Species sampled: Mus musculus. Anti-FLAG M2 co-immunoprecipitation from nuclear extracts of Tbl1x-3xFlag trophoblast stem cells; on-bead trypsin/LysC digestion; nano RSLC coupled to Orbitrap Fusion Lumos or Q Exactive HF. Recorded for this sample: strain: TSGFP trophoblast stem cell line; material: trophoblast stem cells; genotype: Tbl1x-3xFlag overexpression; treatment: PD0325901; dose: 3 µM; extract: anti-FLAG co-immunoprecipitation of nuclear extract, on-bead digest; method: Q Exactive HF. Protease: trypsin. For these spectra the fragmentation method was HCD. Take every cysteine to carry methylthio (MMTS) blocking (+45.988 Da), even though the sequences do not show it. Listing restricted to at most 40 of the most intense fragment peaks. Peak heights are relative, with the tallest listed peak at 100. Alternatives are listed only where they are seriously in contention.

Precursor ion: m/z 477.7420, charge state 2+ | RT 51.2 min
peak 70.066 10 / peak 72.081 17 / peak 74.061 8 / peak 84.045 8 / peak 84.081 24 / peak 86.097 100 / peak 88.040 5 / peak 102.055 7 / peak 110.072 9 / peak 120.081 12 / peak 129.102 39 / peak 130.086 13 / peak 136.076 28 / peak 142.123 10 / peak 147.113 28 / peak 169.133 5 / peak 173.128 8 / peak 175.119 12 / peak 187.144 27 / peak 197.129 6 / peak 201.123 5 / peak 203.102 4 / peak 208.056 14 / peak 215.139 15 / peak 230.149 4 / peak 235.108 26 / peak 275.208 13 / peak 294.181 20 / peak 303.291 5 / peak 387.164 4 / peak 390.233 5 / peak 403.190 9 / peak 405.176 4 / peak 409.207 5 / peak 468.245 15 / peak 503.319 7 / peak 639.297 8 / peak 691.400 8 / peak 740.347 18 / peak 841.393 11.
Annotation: 147.113 y1 +K, 294.181 y2 +F, 409.207 y3 +D, 639.297 y5 +TE, 740.347 y6 +T, 841.393 y7 +T, 215.139 b2 +IT, 129.102 y1-H2O, 130.086 y1-NH3, 197.129 b2-H2O, 187.144 a2, 203.102 internal TT, 74.061 immonium T, 84.045 immonium E-H2O, 84.081 immonium K-NH3, 86.097 immonium L/I, 88.040 immonium D, 102.055 immonium E, 120.081 immonium F
Putative IDs: {"ITTTEDFK": 0.99}
PTMs: none | Chemical formula: C42H67N9O16 | Theoretical neutral mass: 953.4706 Da | Error: -1.2 ppm | Bond coverage: 6 of 7 | Protein match: Histone-lysine N-methyltransferase SETD2 (Setd2, E9Q5F9) | Protein positions: 2472-2479 | Precursor neutral mass: 953.469 Da | Stretches of unproven order: T4-E5